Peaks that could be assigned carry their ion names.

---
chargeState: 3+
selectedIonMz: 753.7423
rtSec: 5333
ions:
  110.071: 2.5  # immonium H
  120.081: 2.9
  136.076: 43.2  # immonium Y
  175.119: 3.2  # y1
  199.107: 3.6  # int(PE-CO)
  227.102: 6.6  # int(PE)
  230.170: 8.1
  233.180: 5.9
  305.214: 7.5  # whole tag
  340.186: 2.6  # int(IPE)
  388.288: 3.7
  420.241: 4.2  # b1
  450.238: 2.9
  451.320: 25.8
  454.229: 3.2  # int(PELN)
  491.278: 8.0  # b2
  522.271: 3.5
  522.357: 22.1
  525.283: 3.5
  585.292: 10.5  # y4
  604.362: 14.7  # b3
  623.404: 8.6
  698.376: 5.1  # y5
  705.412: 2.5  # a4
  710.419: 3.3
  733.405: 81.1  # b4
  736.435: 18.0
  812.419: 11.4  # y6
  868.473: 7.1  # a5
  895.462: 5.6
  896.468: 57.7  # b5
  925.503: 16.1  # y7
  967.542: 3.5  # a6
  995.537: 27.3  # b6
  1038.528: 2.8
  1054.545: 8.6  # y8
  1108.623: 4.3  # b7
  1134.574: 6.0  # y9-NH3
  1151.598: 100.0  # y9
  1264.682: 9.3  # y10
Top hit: (+304.21)-DALEYVIPELNIHC(+57.02)LR, 0.99
Elemental formula: C95[13C]7H164N24[15N]2O29S; Theoretical neutral mass: 2258.2054 Da; Explained intensity: 79%; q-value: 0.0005; Measured neutral mass: 2258.205 Da

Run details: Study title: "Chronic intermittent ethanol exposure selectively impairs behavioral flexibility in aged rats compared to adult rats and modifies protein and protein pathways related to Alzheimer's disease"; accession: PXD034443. This one is from Rattus norvegicus. The sample: material: hippocampus; time: aged (70 weeks old at start); tmt mix: ethanol gavage and water gavage rats; fraction: 2. The protein sample was treated with trypsin for digestion. The peptides were measured on Q Exactive HF.